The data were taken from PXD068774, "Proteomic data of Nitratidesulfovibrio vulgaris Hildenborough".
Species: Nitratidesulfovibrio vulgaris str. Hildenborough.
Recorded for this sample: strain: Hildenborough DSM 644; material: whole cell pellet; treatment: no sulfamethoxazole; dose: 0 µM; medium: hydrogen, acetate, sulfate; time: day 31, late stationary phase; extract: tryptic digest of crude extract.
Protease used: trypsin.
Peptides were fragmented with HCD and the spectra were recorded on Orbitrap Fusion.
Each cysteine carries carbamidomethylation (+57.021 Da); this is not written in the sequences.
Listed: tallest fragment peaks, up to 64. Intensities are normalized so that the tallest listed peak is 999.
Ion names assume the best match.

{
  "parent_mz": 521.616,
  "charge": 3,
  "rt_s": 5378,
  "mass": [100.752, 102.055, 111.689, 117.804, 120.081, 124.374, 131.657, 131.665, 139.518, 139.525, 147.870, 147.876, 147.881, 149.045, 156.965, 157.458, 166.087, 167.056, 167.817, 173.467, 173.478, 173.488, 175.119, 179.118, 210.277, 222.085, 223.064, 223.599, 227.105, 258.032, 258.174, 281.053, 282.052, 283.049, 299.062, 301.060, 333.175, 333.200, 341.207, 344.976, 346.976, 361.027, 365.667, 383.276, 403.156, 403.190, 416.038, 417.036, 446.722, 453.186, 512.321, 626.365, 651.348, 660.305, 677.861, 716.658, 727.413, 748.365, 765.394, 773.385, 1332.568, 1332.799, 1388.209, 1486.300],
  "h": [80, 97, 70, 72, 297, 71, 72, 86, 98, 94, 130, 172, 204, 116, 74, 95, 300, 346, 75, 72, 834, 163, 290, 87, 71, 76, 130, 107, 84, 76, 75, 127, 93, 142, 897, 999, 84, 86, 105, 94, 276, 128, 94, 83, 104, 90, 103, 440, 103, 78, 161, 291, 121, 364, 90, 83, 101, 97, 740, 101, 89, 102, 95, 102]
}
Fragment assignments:
765.394	y6
120.081	imm F
626.365	b5
175.119	y1
512.321	b4
651.348	y5
727.413	b6
102.055	imm E
748.365	y6-17
383.276	b3
Call: RLLENTANESFLR [99%]
Modifications: none
Formula: C67H111N21O22
Calculated monoisotopic mass: 1561.8213 Da
Share of listed intensity explained: 20%
Bond coverage: 7 of 12
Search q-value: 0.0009
Taxon: Nitratidesulfovibrio vulgaris
Observed mass: 1561.826 Da
Order not fixed by the main ion series: R1-L3, E9-L12